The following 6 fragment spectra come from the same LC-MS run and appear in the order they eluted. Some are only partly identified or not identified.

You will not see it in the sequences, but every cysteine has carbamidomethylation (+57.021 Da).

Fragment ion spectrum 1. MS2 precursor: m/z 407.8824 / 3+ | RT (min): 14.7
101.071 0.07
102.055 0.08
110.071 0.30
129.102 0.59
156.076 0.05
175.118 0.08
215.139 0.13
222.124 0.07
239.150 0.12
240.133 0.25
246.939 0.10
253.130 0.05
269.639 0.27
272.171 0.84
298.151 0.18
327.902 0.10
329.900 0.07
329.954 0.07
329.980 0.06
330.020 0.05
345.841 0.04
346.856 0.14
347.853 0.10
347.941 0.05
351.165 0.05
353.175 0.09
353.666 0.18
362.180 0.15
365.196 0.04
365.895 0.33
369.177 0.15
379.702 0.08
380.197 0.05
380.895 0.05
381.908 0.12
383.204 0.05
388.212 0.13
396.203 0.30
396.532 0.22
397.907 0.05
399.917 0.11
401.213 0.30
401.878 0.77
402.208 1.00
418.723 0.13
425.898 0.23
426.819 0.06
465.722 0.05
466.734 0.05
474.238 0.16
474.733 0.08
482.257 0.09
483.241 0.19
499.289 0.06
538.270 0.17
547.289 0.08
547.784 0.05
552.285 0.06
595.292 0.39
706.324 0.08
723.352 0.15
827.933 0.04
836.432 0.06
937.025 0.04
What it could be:
1) QKEIQGHEPR | leaning
2) QKEIQGHQ[+0.9840]PR | doubtful
Peaks accounted for, assuming the first: y1 +R = 175.118, y2 +P = 272.171, y3 +E = 401.213, y4 +H = 538.270, y4++ = 269.639, y5 +G = 595.292, y5++ = 298.151, y6 +Q = 723.352, y6++ = 362.180, y7 +I = 836.432, y7++ = 418.723, y8++ +E = 483.241, y9++ +K = 547.289, y9+++ = 365.196, b4 = 499.289, y3-H2O = 383.204, y6-NH3 = 706.324, y6-H2O++ = 353.175, y6-NH3++ = 353.666, y8-H2O++ = 474.238, y8-NH3++ = 474.733, b2-H2O = 239.150, b2-NH3 = 240.133, b3-NH3 = 369.177, b4-NH3 = 482.257, b8-H2O++ = 466.734, a1 = 101.071, parent-H2O+++ = 401.878, parent-NH3+++ = 402.208, Imm-E = 102.055, Imm-H = 110.071

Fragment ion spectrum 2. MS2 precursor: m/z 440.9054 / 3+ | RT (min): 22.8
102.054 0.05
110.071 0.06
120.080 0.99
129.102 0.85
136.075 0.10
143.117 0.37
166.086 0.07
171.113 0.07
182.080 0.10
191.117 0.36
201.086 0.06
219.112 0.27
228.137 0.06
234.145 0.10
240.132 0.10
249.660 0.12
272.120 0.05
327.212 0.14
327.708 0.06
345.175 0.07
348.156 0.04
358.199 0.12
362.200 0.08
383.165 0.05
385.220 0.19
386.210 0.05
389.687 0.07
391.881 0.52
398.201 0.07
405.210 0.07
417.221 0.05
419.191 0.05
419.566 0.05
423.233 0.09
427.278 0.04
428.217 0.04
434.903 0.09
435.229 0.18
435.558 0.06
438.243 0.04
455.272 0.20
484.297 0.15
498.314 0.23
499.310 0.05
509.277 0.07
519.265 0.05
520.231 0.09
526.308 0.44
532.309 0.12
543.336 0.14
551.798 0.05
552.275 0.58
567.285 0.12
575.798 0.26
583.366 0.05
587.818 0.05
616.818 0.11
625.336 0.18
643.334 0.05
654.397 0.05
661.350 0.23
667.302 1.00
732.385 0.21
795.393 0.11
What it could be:
1) AVRQAKDERTF | confident
Modifications: none | Calculated mass: 1319.6946 Da | Precursor mass error: -0.2 ppm | Backbone bonds with an ion: 9 of 10 | Protein's organism: Homo sapiens | Order not fixed by the main ion series: R9-T10
Peaks accounted for: y1 +F = 166.086, y3 +RT = 423.233, y4 +E = 552.275, y5 +D = 667.302, y6 +K = 795.393, y6++ = 398.201, y9++ +RQA = 575.798, y10++ +V = 625.336, b2 +AV = 171.113, b3 +R = 327.212, b4 +Q = 455.272, b4++ = 228.137, b5 +A = 526.308, b6 +K = 654.397, b6++ = 327.708, b7++ +D = 385.220, y6-NH3++ = 389.687, y9-NH3++ = 567.285, y10-NH3++ = 616.818, b4-NH3 = 438.243, b5-NH3 = 509.277, a2 = 143.117, a4 = 427.278, a5 = 498.314, parent-H2O+++ = 434.903, parent-NH3+++ = 435.229, int RQAK = 484.297, Imm-E = 102.054, Imm-F = 120.080

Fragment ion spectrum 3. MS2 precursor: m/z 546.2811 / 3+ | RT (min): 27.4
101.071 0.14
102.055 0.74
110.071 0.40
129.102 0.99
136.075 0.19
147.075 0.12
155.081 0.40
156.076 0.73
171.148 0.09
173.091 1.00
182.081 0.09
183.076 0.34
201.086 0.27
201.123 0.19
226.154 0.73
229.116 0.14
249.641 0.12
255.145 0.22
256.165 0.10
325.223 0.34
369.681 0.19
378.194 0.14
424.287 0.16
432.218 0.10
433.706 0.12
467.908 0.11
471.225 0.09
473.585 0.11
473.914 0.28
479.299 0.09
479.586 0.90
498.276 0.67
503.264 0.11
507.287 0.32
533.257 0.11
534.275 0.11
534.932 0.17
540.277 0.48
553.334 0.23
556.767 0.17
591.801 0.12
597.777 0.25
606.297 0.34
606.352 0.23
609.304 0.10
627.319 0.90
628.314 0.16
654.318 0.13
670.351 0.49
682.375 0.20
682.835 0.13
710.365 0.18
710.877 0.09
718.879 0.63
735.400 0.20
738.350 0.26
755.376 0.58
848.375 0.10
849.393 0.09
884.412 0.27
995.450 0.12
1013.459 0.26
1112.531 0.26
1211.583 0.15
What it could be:
1) EAPKVVEEQESRVH | confident
Modifications: none | Calculated mass: 1635.8216 Da | Precursor mass error: -0.1 ppm | Backbone bonds with an ion: 12 of 13 | Order not fixed by the main ion series: S11-R12
Peaks accounted for: y1 +H = 156.076, y2 +V = 255.145, y4 +SR = 498.276, y4++ = 249.641, y5 +E = 627.319, y6 +Q = 755.376, y6++ = 378.194, y7 +E = 884.412, y8 +E = 1013.459, y9 +V = 1112.531, y9++ = 556.767, y10 +V = 1211.583, y10++ = 606.297, y11++ +K = 670.351, y12++ +P = 718.879, y12+++ = 479.586, y13+++ +A = 503.264, b2 +EA = 201.086, y5-H2O = 609.304, y6-NH3 = 738.350, y6-NH3++ = 369.681, y7-H2O++ = 433.706, y8-H2O = 995.450, y12-NH3++ = 710.365, b2-H2O = 183.076, b5-H2O = 507.287, b6-H2O = 606.352, b7-H2O = 735.400, b12-H2O++ = 682.835, a1 = 102.055, a2 = 173.091, parent-H2O+++ = 540.277, int VE-CO = 201.123, int PK = 226.154, int VE = 229.116, int PKV = 325.223, int PKVV = 424.287, int PKVVE = 553.334, int PKVVEE = 682.375, Imm-Q = 101.071, Imm-H = 110.071

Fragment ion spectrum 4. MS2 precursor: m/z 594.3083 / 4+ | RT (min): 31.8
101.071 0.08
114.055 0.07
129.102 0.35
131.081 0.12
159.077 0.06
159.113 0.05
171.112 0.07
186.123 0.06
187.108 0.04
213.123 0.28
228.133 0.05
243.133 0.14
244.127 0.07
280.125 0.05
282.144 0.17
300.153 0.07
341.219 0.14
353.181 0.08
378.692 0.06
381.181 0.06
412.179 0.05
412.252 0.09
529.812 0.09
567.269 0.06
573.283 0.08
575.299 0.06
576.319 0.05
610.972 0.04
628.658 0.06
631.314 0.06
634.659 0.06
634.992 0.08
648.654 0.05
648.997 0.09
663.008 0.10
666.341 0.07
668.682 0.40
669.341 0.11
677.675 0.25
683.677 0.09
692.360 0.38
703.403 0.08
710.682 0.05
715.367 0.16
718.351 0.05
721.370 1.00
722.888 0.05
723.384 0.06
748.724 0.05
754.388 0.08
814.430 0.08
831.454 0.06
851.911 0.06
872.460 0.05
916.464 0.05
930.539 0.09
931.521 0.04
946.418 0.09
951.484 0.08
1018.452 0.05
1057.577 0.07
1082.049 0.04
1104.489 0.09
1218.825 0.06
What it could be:
1) [+42.0106]-AVSAGSARTSPSSDKVQKDKAEL | fairly confident
Modifications: acetylation on the N-terminus | Calculated mass: 2373.2136 Da | Precursor mass error: -4.0 ppm | Backbone bonds with an ion: 10 of 22 | Protein's organism: Homo sapiens | Order not fixed by the main ion series: G5-S10, P11-D14, D19-L23
Peaks accounted for: y5 = 575.299, y6 +K = 703.403, y7 +Q = 831.454, y8 +V = 930.539, y9++ +K = 529.812, y13++ = 722.888, y19+++ = 668.682, y20+++ +A = 692.360, y21+++ +S = 721.370, y22+++ +V = 754.388, b1 +[+42.0106]-A = 114.055, b2 +V = 213.123, b3 +S = 300.153, y2-H2O = 243.133, y7-NH3 = 814.430, b3-H2O = 282.144, b4-H2O = 353.181, int SA-CO = 131.081, int SA = 159.077, int VS-CO = 159.113, int VS = 187.108, int VQ = 228.133, int DK = 244.127, Imm-Q = 101.071, y13++ isotope = 723.384

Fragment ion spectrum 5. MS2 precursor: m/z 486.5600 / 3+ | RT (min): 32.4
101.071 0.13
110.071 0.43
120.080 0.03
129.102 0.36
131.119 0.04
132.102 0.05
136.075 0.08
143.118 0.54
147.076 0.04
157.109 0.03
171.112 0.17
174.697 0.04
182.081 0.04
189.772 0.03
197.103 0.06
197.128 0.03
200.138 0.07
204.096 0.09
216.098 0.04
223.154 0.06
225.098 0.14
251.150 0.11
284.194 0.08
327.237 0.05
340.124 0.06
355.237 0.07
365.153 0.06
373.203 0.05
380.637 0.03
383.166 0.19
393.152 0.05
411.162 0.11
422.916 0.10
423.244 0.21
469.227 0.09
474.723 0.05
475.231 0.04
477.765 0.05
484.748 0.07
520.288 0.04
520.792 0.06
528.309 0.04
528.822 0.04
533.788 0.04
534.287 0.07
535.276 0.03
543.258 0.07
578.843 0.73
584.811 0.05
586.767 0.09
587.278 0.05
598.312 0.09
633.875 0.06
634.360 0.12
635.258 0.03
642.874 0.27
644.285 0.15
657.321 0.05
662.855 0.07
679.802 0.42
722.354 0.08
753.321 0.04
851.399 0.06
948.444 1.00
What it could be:
1) VADSHPESERISM | fairly confident
Modifications: none | Calculated mass: 1456.6616 Da | Precursor mass error: -2.4 ppm | Backbone bonds with an ion: 7 of 12 | Order not fixed by the main ion series: S8-M13
Peaks accounted for: y6 = 722.354, y7 +E = 851.399, y8 +P = 948.444, y8++ = 474.723, y9++ +H = 543.258, y10++ +S = 586.767, y11++ +D = 644.285, y12++ +A = 679.802, b2 +VA = 171.112, a2 = 143.118, int DSH = 340.124, int ADSH = 411.162, Imm-H = 110.071

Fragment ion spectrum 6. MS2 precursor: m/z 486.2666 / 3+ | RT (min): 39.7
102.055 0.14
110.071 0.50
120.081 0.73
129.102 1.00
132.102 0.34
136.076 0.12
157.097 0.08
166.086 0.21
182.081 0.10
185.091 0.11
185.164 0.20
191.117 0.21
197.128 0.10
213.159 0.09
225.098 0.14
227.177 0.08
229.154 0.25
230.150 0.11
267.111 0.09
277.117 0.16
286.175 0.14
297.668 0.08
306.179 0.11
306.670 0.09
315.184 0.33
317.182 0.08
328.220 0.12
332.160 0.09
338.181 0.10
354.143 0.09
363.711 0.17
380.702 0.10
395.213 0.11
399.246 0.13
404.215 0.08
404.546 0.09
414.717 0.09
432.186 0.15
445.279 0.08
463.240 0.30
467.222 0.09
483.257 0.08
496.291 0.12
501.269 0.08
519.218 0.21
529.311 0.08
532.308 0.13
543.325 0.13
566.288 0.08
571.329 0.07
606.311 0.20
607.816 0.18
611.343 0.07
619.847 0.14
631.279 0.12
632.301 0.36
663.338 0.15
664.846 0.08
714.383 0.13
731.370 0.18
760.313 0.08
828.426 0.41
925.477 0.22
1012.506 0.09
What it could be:
1) KSTKSPPVLSHEF | confident
Modifications: none | Calculated mass: 1455.7722 Da | Precursor mass error: +4.0 ppm | Backbone bonds with an ion: 10 of 12 | Protein's organism: Homo sapiens | Order not fixed by the main ion series: S2-T3, H11-E12
Peaks accounted for: y1 +F = 166.086, y3 +HE = 432.186, y4 +S = 519.218, y5 +L = 632.301, y6 +V = 731.370, y7 +P = 828.426, y7++ = 414.717, y8 +P = 925.477, y8++ = 463.240, y9 +S = 1012.506, y12++ +STK = 664.846, b3 +KST = 317.182, b4 +K = 445.279, b5 +S = 532.308, b6++ +P = 315.184, b7++ +P = 363.711, y2-H2O = 277.117, b6-H2O = 611.343, b6-H2O++ = 306.179, b6-NH3++ = 306.670, int SP-CO = 157.097, int SP = 185.091, int VL-CO = 185.164, int PV = 197.128, int VL = 213.159, int SH = 225.098, int TK = 230.150, int HE = 267.111, int LSH = 338.181, int SHE = 354.143, int STKS = 404.215, int LSHE = 467.222, Imm-E = 102.055, Imm-H = 110.071, Imm-F = 120.081

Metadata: Sample organism: Homo sapiens. The fragmentation method was HCD.